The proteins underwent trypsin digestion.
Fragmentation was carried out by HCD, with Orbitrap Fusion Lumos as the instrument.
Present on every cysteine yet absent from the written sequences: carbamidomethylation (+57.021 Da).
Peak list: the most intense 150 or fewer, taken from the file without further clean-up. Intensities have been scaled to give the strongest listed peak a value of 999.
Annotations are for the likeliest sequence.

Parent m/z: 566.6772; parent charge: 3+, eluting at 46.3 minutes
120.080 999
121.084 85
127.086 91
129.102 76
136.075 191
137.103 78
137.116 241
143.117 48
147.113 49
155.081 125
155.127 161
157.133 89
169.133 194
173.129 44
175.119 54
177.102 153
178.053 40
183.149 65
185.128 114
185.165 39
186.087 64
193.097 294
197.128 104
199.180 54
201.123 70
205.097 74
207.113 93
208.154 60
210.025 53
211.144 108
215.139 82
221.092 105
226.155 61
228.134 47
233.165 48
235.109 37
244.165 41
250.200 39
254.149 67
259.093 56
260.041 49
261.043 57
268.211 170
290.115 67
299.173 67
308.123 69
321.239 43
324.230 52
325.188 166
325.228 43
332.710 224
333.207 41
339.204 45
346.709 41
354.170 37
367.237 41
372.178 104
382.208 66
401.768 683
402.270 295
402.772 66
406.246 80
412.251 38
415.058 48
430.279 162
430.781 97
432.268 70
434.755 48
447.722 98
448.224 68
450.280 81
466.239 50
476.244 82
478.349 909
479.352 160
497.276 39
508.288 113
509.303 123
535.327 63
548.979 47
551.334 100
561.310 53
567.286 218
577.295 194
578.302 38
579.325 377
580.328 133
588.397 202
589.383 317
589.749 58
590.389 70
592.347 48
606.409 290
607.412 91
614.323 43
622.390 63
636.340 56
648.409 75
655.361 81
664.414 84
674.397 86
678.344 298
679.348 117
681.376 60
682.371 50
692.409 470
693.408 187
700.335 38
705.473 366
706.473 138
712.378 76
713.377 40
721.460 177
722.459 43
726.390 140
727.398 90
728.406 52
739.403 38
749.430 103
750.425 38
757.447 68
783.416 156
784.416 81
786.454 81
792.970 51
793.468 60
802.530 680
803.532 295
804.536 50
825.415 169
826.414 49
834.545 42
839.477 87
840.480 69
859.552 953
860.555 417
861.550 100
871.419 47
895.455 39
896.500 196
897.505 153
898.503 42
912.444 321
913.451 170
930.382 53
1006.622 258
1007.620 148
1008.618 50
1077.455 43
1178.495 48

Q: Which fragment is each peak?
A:
155.127 y1+ +K(+8)
268.211 y2+ +L
478.349 y4+ +PI
606.409 y5+ +Q
705.473 y6+ +V
802.530 y7+ +P
401.768 y7++
859.552 y8+ +G
430.279 y8++
1006.622 y9+ +F
757.447 y13++
792.970 y14++ +A
185.128 b2+ +IA
321.239 b3+ +K(+8)
450.280 b4+ +E
579.325 b5+ +E
692.409 b6+ +I
346.709 b6++
839.477 b7+ +F
896.500 b8+ +G
497.276 b9++ +P
137.116 y1-H2O+
250.200 y2-H2O+
589.383 y5-NH3+
432.268 b4-H2O+
561.310 b5-H2O+
674.397 b6-H2O+
157.133 a2+
664.414 a6+
127.086 internal GP-CO
155.081 internal GP
169.133 internal PV-CO
177.102 internal FG-CO
183.149 internal PI-CO
197.128 internal PV
205.097 internal FG
208.154 internal AK(+8)
211.144 internal PI
228.134 internal VQ
254.149 internal GPV
259.093 internal EE
324.230 internal PIL
325.188 internal PVQ
339.204 internal QPI
372.178 internal EEI
382.208 internal GPVQ
466.239 internal AK(+8)EE
508.288 internal K(+8)EEI
535.327 internal PVQPI
648.409 internal PVQPIL
120.080 imm. F
121.084 imm. F isotope
402.270 y7++ isotope
402.772 y7++ 2nd isotope
430.781 y8++ isotope
479.352 y4+ isotope
580.328 b5+ isotope
590.389 y5-NH3+ isotope
607.412 y5+ isotope
693.408 b6+ isotope
706.473 y6+ isotope
793.468 y14++ isotope
803.532 y7+ isotope
804.536 y7+ 2nd isotope
840.480 b7+ isotope
860.555 y8+ isotope
897.505 b8+ isotope
898.503 b8+ 2nd isotope
1007.620 y9+ isotope
1008.618 y9+ 2nd isotope

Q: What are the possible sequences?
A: {"IAK(+8)EEIFGPVQPILK(+8)": "99%"}